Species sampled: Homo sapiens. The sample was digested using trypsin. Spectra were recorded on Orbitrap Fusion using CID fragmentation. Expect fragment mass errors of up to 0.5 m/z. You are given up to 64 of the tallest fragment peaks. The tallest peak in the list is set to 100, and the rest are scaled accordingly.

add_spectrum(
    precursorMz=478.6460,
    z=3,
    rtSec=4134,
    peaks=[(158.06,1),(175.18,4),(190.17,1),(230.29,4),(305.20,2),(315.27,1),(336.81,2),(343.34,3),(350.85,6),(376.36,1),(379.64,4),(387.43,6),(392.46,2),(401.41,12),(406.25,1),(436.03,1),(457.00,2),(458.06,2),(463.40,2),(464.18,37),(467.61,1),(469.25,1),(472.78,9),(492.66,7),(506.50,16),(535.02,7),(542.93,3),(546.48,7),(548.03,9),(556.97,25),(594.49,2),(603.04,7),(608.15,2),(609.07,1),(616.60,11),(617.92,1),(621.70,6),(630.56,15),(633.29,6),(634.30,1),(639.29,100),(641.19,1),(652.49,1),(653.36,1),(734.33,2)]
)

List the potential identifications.
(+229.16)-LK(+229.16)TPITFR (confidence 99%)

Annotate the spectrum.
175.18: y_1, 633.29: y_5, 734.33: y_6, 546.48: y_7(2+), 343.34: b_1, 350.85: b_2(2+), 401.41: b_3(2+), 506.50: b_5(2+), 556.97: b_6(2+), 630.56: b_7(2+), 305.20: y_2-NH3, 548.03: b_6-H2O(2+), 472.78: parent-H2O(3+), 634.30: y_5 M+1

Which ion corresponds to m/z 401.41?
For m/z 401.41, the assignment is b_3(2+): the first 3 residues (LKT), charge 2+.

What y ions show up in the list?
y1, y5, y6 and y7.